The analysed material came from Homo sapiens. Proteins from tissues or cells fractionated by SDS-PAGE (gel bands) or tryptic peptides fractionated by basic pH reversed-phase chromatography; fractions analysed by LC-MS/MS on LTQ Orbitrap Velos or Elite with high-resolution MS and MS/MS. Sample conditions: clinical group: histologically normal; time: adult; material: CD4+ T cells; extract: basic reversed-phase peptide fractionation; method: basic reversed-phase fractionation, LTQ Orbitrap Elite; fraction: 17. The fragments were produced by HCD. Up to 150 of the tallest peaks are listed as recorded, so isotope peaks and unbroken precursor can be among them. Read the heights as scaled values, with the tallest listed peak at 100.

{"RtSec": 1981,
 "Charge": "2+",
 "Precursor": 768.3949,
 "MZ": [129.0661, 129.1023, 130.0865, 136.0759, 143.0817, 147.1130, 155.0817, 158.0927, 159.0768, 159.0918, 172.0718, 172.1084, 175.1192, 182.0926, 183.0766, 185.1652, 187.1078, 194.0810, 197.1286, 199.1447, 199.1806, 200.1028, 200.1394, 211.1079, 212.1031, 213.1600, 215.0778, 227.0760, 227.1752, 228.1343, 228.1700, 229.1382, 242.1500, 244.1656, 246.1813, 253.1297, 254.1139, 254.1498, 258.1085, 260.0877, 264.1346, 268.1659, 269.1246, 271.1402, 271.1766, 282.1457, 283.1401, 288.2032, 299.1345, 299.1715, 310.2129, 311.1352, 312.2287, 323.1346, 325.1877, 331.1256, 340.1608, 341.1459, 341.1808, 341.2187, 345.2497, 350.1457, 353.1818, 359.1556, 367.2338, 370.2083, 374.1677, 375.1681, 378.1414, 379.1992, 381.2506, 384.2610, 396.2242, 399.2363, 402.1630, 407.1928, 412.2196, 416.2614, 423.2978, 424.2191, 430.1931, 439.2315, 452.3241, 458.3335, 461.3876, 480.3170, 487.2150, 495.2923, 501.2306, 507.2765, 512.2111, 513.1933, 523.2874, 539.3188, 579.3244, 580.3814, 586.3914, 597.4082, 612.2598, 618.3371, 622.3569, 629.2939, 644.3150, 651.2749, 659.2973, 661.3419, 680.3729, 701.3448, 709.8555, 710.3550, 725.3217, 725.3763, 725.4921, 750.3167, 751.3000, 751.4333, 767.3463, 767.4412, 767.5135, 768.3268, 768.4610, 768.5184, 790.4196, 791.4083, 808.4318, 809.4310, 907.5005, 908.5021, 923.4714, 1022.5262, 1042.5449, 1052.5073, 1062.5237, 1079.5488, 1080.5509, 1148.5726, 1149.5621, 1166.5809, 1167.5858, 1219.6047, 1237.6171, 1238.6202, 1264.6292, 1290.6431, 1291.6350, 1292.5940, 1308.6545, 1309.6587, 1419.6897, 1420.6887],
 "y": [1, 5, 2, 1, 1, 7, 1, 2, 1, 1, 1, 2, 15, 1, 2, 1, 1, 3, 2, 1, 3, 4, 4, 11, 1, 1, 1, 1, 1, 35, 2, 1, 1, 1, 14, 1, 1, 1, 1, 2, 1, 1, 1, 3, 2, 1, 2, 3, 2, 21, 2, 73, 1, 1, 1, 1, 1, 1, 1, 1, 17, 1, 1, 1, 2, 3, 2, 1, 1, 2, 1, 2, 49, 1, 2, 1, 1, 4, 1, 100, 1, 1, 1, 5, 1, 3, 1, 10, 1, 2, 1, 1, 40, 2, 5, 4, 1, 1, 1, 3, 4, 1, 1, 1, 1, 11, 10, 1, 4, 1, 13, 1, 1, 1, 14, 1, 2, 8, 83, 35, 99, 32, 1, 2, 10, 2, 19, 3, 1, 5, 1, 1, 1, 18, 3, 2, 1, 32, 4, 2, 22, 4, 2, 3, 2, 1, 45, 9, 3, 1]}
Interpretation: VQAASGDVQTYQIR (secure, 99%)
Modifications: none | Chemical formula: C65H106N20O23 | Calculated mass: 1534.7740 Da | Error: +0.8 ppm | Backbone bonds with an ion: 12 of 13 | From protein: Cyclic AMP-responsive element-binding protein 1 (CREB1, P16220) | Organism: Homo sapiens | Precursor neutral mass: 1534.775 Da | Order taken from the database: V1-Q2
Fragment ions: 136.0759 [imm Y]; 158.0927 [y1-NH3]; 175.1192 [y1]; 200.1394 [a2]; 211.1079 [b2-NH3]; 228.1343 [b2]; 229.1382 [b2 isotope]; 260.0877 [int. SGD]; 271.1402 [int. QAA]; 271.1766 [a3]; 282.1457 [b3-NH3]; 288.2032 [y2]; 299.1715 [b3]; 331.1256 [int. ASGD]; 353.1818 [b4-NH3]; 359.1556 [int. SGDV]; 370.2083 [b4]; 399.2363 [y3-NH3]; 416.2614 [y3]; 439.2315 [b5-H2O]; 579.3244 [y4]; 612.2598 [b7-NH3]; 629.2939 [b7]; 680.3729 [y5]; 709.8555 [y13-H2O++]; 710.3550 [y13-H2O++ isotope]; 790.4196 [y6-H2O]; 791.4083 [y6-NH3]; 808.4318 [y6]; 809.4310 [y6 isotope]; 907.5005 [y7]; 908.5021 [y7 isotope]; 1022.5262 [y8]; 1062.5237 [y9-NH3]; 1079.5488 [y9]; 1080.5509 [y9 isotope]; 1148.5726 [y10-H2O]; 1149.5621 [y10-NH3]; 1166.5809 [y10]; 1167.5858 [y10 isotope]; 1219.6047 [y11-H2O]; 1237.6171 [y11]; 1238.6202 [y11 isotope]; 1290.6431 [y12-H2O]; 1308.6545 [y12]; 1309.6587 [y12 isotope]; 1419.6897 [y13-NH3]; 1420.6887 [y13-NH3 isotope]